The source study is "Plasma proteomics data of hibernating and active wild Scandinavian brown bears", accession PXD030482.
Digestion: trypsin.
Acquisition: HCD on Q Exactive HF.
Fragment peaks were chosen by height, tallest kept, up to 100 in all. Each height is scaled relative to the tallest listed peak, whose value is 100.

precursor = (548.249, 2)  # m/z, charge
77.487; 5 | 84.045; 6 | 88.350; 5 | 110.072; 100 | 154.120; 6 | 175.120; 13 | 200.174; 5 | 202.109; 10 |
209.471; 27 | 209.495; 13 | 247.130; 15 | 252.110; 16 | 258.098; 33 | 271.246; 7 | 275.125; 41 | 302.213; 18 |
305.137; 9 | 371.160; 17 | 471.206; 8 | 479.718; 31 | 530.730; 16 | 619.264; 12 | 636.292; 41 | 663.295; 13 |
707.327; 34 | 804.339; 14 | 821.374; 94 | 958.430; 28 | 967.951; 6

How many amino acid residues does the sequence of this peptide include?
Its length is 9 residues.

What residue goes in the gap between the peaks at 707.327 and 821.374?
For a gap of 114.047, the match is asparagine (N), with residue mass 114.043.

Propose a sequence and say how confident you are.
HHNAPGFC[+57.0215]R, almost certain, 99%

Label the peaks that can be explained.
110.072 is Imm-H; 821.374 is y7; 275.125 is b2; 636.292 is y5; 707.327 is y6; 479.718 is y8++; 958.430 is y8; 371.160 is b3-H2O; 252.110 is int. HN; 247.130 is a2; 804.339 is y7-NH3; 175.120 is y1; 619.264 is y5-NH3; 471.206 is y8-NH3++

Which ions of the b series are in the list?
b2.

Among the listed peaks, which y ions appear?
y1, y5, y6, y7 and y8.